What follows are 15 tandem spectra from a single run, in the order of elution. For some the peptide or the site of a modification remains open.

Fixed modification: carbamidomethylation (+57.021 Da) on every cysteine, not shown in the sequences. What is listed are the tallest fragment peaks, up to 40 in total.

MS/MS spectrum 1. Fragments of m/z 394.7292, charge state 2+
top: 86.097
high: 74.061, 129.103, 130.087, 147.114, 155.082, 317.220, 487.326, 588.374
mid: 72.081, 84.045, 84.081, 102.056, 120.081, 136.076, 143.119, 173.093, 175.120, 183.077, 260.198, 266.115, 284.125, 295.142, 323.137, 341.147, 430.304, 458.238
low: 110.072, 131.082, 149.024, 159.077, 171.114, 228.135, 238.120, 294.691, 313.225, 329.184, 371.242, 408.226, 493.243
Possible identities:
1) EATGLGLK | very high, 98%
Intensity explained: 76% | Backbone bonds with an ion: 6 of 7 | Order not shown by the fragments: E1-A2
Assignments: 74.061: imm T, 84.045: imm E-H2O, 84.081: imm K-NH3, 86.097: imm L/I, 102.056: a1+, 129.103: y1-H2O+, 130.087: y1-NH3+, 131.082: TG-CO internal, 143.119: GL-CO internal, 147.114: y1+, 159.077: TG internal, 171.114: GL internal, 173.093: a2+, 183.077: b2-H2O+, 228.135: GLG internal, 260.198: y2+, 284.125: b3-H2O+, 294.691: y6++, 317.220: y3+, 329.184: TGLG internal, 341.147: b4-H2O+, 430.304: y4+, 487.326: y5+, 588.374: y6+

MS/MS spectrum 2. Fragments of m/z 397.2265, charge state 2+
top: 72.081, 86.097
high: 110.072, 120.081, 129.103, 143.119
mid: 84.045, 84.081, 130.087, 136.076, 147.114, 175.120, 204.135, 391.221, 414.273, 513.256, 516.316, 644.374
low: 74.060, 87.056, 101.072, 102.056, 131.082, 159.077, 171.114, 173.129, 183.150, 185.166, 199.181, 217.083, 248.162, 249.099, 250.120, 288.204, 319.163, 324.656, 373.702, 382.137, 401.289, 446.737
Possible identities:
1) VLYVDGK | very low, 25%
Assignments: 72.081: imm V, 84.081: imm K-NH3, 86.097: imm L/I, 129.103: y1-H2O+, 130.087: y1-NH3+, 136.076: imm Y, 147.114: y1+, 185.166: a2+, 204.135: y2+, 319.163: y3+

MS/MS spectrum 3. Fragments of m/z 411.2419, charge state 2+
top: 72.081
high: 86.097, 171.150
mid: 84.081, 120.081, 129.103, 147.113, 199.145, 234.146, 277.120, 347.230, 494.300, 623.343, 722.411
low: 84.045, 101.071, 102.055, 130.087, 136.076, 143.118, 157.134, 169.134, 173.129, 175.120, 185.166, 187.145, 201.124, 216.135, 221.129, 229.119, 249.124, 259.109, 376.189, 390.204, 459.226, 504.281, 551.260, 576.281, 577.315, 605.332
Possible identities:
1) VVEFLSK | very high, 98%
Intensity explained: 90% | Backbone bonds with an ion: 6 of 6 | Order not shown by the fragments: none
Assignments: 72.081: imm V, 84.045: imm E-H2O, 84.081: imm K-NH3, 86.097: imm L/I, 102.055: imm E, 120.081: imm F, 129.103: y1-H2O+, 130.087: y1-NH3+, 147.113: y1+, 171.150: a2+, 173.129: LS-CO internal, 199.145: b2+, 201.124: LS internal, 216.135: y2-H2O+, 229.119: VE internal, 234.146: y2+, 249.124: EF-CO internal, 259.109: EF-H2O internal, 277.120: EF internal, 347.230: y3+, 376.189: VEF internal, 390.204: EFL internal, 494.300: y4+, 605.332: y5-H2O+, 623.343: y5+, 722.411: y6+

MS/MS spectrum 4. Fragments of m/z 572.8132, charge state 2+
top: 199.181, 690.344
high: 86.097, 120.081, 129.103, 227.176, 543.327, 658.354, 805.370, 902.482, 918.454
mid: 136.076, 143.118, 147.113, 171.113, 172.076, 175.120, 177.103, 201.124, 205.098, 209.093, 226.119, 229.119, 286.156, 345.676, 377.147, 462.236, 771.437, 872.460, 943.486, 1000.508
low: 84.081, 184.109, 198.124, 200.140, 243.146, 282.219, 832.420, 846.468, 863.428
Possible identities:
1) LLIDPETTSR | moderate, 80%
Assignments: 86.097: imm L/I, 175.120: y1+, 199.181: a2+, 201.124: ID-CO internal, 227.176: b2+, 229.119: ID internal, 345.676: y6++, 690.344: y6+, 805.370: y7+, 918.454: y8+

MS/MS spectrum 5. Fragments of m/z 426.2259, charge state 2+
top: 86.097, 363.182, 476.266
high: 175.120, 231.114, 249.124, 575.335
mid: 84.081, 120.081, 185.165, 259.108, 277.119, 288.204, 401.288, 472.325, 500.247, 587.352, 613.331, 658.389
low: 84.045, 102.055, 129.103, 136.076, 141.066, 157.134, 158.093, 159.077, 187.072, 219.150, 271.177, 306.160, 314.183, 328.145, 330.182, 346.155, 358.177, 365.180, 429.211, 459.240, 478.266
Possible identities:
1) EFVIGMR | high, 90%
Intensity explained: 68% | Backbone bonds with an ion: 5 of 6 | Order not shown by the fragments: E1-F2
Assignments: 84.045: imm E-H2O, 86.097: imm L/I, 102.055: a1+, 120.081: imm F, 158.093: y1-NH3+, 175.120: y1+, 249.124: a2+, 259.108: b2-H2O+, 277.119: b2+, 306.160: y2+, 346.155: y3-NH3+, 358.177: b3-H2O+, 363.182: y3+, 459.240: y4-NH3+, 476.266: y4+, 575.335: y5+

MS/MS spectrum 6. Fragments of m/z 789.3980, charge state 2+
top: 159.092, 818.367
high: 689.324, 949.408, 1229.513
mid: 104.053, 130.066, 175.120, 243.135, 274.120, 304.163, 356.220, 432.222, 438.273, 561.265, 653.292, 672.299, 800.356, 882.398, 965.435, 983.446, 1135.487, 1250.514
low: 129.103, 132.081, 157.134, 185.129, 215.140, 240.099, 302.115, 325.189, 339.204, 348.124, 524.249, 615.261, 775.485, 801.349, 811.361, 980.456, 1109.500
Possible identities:
1) IELLEGTSDDSAISK | moderate, 75%
Assignments: 129.103: y1-H2O+, 215.140: a2+, 243.135: b2+, 356.220: b3+, 980.456: y10+, 1109.500: y11+

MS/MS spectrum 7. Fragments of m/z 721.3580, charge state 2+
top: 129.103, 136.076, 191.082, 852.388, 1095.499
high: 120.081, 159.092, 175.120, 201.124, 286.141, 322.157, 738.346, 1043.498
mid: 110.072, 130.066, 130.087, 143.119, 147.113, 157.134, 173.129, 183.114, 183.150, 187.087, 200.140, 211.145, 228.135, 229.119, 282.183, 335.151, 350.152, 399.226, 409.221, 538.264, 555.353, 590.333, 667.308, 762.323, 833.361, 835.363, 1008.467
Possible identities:
1) DLGLPIAPSQDCR | high, 95%
Intensity explained: 24% | Backbone bonds with an ion: 7 of 12 | Order not shown by the fragments: D1-L2, P5-I6, P8-D11
Assignments: 175.120: y1+, 201.124: a2+, 229.119: b2+, 282.183: PIA internal, 286.141: b3+, 335.151: y2+, 399.226: b4+, 762.323: y6+, 833.361: y7+, 1043.498: y9+

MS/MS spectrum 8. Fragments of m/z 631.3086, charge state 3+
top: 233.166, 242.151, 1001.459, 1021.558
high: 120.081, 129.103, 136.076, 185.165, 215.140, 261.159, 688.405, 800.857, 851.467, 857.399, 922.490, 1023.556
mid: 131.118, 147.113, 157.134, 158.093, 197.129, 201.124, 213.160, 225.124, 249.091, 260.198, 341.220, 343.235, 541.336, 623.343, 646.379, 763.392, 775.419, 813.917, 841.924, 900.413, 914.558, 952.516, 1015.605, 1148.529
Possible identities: no confident match
Some peaks fit a peptide that may have been co-isolated: IQVFEGVITEK/2 at m/z 631.85, with 147.113: y1+, 242.151: b2+, 341.220: b3+, 646.379: y6+, 775.419: y7+, 922.490: y8+, 1021.558: y9+

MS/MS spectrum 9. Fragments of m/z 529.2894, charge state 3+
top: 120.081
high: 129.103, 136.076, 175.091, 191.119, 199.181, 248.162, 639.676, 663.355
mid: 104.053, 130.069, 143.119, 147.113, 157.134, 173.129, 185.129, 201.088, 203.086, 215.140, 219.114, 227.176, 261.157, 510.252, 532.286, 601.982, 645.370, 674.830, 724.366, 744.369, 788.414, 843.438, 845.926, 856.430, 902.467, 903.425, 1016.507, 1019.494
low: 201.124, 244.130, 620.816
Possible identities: not identified

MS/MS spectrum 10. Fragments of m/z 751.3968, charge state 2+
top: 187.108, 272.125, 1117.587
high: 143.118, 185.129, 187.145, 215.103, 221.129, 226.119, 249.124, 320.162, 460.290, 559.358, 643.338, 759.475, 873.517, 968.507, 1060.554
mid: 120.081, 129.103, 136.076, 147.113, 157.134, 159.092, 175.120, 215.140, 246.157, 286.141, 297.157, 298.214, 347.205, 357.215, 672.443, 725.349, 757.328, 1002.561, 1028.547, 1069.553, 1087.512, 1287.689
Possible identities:
1) DVGIDENSIVLTAR | very high, 99%
Intensity explained: 49% | Backbone bonds with an ion: 12 of 13 | Order not shown by the fragments: D1-V2
Assignments: 175.120: y1+, 187.108: a2+, 187.145: LT-CO internal, 215.103: b2+, 215.140: LT internal, 246.157: y2+, 272.125: b3+, 286.141: GID internal, 347.205: y3+, 460.290: y4+, 559.358: y5+, 672.443: y6+, 759.475: y7+, 873.517: y8+, 1002.561: y9+, 1117.587: y10+, 1287.689: y12+

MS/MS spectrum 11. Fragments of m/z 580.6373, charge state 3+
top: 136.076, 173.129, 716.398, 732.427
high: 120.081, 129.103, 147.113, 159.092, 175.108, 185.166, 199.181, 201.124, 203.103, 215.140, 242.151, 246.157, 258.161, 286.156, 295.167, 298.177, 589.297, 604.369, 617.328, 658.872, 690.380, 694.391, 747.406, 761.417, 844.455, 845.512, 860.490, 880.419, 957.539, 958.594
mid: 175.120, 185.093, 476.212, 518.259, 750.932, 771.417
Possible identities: no peptide assigned

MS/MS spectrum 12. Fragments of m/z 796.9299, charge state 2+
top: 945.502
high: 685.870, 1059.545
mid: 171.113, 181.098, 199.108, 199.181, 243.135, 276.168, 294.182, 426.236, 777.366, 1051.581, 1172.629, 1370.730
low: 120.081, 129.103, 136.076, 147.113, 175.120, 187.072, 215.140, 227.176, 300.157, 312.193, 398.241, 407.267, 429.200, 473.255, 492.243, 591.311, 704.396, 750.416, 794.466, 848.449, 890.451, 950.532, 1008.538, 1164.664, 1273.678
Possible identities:
1) LGEIENKVDSLTFK | moderate, 75%
2) LGEEINKVDSLTFK | very low, 10%
Assignments (first sequence): 120.081: imm F, 129.103: y1-H2O+, 147.113: y1+, 171.113: b2+, 294.182: y2+, 300.157: b3+, 591.311: b11-NH3++, 1051.581: y9+

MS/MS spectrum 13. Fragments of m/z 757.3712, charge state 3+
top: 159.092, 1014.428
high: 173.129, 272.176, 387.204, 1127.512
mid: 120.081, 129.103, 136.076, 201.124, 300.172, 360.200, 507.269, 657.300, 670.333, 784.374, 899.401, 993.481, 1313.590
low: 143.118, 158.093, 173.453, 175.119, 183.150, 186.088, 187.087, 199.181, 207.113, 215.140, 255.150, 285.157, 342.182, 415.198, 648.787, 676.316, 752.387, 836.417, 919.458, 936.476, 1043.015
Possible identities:
1) NAVGEEMDAYIIKPVGFDSSK | low, 60%
Assignments: 120.081: imm F, 129.103: y1-H2O+, 136.076: imm Y, 158.093: a2+, 186.088: b2+, 285.157: b3+, 342.182: b4+, 836.417: y8+, 993.481: y18++, 1043.015: y19++

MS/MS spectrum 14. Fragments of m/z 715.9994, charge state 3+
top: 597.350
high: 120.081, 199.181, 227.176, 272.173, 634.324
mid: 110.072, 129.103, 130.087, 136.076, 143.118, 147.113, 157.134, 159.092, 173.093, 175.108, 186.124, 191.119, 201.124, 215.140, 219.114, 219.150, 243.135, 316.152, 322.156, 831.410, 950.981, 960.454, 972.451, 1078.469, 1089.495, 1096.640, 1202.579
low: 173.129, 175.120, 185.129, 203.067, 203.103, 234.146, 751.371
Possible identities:
1) TTPTSMHSFYELSSLMEGK | low, 60%
Assignments: 110.072: imm H, 120.081: imm F, 129.103: y1-H2O+, 130.087: y1-NH3+, 136.076: imm Y, 147.113: y1+, 175.108: a2+, 186.124: y2-H2O+, 203.103: b2+, 316.152: y3-NH3+, 751.371: y7+, 972.451: y17++
Likely interfering peptide: ILLEETAMYFAK/2 at m/z 714.88, with 227.176: b2+, 831.410: y7+, 960.454: y8+, 1089.495: y9+, 1202.579: y10+

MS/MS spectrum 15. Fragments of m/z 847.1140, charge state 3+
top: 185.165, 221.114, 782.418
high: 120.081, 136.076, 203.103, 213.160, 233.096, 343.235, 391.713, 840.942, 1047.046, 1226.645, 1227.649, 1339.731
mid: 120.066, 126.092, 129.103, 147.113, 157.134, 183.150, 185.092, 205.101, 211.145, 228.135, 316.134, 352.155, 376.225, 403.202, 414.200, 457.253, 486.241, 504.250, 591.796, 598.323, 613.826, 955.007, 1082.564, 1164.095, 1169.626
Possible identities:
1) VLYAGQNIGEEYTAELEKLLTGK | low, 60%
Assignments: 129.103: y1-H2O+, 136.076: imm Y, 147.113: y1+, 185.165: a2+, 213.160: b2+, 376.225: b3+, 414.200: NIGE internal, 840.942: y15++, 1047.046: y19++, 1082.564: y20++, 1164.095: y21++

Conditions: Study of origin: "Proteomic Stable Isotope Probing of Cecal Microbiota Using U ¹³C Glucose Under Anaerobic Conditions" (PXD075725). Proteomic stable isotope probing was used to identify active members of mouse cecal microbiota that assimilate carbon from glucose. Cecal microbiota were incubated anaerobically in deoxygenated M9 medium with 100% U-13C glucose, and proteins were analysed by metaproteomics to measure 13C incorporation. Conditions of this sample: organism: mouse cecal microbiota; treatment: 100% U-13C glucose labelling; medium: deoxygenated M9 medium with 0.3 g/L sodium thioglycolate; setting: anaerobic incubation. Enzymatic digestion was performed using trypsin. Fragmentation by HCD; spectra measured on Orbitrap Fusion Lumos.